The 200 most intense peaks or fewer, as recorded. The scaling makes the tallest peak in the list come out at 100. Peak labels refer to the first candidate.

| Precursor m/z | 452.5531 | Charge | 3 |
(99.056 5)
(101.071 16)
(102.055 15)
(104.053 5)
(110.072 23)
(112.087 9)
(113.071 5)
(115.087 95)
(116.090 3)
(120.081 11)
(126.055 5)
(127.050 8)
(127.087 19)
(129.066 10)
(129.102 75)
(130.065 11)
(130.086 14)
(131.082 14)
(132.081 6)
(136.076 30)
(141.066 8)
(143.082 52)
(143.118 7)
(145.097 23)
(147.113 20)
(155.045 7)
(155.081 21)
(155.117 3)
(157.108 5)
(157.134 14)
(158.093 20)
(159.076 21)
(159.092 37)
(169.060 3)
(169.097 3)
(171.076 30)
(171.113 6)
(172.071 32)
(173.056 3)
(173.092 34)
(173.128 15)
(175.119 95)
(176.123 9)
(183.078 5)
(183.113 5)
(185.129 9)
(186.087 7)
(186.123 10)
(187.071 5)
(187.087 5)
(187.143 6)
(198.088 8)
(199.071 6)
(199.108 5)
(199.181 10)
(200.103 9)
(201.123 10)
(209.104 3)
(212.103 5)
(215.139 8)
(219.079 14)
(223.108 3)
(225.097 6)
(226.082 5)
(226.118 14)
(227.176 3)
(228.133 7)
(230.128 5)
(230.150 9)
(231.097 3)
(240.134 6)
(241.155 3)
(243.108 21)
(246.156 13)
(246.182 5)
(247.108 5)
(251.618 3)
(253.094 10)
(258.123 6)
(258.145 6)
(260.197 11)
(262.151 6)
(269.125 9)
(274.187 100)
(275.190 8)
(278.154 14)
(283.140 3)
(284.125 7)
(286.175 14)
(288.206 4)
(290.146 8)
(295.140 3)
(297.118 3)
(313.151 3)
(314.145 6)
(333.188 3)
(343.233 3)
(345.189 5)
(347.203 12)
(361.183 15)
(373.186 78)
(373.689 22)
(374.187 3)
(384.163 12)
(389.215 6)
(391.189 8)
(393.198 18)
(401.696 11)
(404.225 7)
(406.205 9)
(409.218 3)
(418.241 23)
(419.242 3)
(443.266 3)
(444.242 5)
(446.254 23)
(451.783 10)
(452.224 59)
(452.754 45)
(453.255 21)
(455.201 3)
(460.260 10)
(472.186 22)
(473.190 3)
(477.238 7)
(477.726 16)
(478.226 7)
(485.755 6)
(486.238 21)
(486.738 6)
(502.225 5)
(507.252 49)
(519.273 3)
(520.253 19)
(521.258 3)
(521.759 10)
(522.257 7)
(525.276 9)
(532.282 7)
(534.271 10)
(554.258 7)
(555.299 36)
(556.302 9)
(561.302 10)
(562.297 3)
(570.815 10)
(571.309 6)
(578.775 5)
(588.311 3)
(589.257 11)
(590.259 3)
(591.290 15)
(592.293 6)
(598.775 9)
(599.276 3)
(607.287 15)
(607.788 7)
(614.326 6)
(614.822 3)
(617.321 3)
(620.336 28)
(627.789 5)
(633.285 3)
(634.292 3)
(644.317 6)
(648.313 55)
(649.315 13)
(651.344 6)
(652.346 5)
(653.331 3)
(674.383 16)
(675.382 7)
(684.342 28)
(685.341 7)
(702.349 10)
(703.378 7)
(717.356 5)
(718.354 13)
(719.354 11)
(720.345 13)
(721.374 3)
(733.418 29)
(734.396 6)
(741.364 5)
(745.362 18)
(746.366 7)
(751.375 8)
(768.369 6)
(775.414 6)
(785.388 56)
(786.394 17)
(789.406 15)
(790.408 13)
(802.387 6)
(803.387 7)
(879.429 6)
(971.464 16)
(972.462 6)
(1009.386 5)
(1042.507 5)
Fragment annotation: 102.055 -> immonium E; 110.072 -> immonium H; 112.087 -> immonium R-NH3; 115.087 -> a(2); 116.090 -> a(2) M+1; 143.082 -> b(2); 157.108 -> y(1)-H2O; 158.093 -> y(1)-NH3; 159.092 -> immonium W; 175.119 -> y(1); 176.123 -> y(1) M+1; 200.103 -> b(3); 243.108 -> internal AGN; 246.156 -> y(2); 278.154 -> y(5)²⁺; 297.118 -> b(4)-NH3; 314.145 -> b(4); 347.203 -> y(3); 393.198 -> y(7)²⁺; 418.241 -> y(4); 419.242 -> y(4) M+1; 477.238 -> y(8)-H2O²⁺; 477.726 -> y(8)-NH3²⁺; 478.226 -> y(8)-NH3²⁺ M+1; 486.238 -> y(8)²⁺; 486.738 -> y(8)²⁺ M+1; 521.759 -> y(9)²⁺; 522.257 -> y(9)²⁺ M+1; 555.299 -> y(5); 556.302 -> y(5) M+1; 578.775 -> y(10)²⁺; 598.775 -> y(11)-NH3²⁺; 599.276 -> y(11)-NH3²⁺ M+1; 607.287 -> y(11)²⁺; 607.788 -> y(11)²⁺ M+1; 684.342 -> y(6); 685.341 -> y(6) M+1; 768.369 -> y(7)-NH3; 785.388 -> y(7); 786.394 -> y(7) M+1; 971.464 -> y(8); 972.462 -> y(8) M+1; 1042.507 -> y(9)
Proposed sequence: AAGNAWTEHATAR [firm, 99%]
PTMs: none; Formula: C57H86N20O19; Error: -0.3 ppm; Explained intensity: 30%; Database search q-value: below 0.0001; Precursor neutral mass: 1354.637 Da; Order not shown by the fragments: none
Looks chimeric with: TGPGAMDVR/2 at m/z 452.22, with 159.076 -> b(2); 274.187 -> y(2); 313.151 -> b(4); 389.215 -> y(3); 520.253 -> y(4); 591.290 -> y(5); 648.313 -> y(6); 745.362 -> y(7); 802.387 -> y(8)

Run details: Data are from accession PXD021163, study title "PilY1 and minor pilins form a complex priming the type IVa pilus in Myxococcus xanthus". The specimen is from Myxococcus xanthus DK 1622. Recorded for this sample: strain: DK1622 derivative. Protease for the digest: trypsin. Instrument: Q Exactive.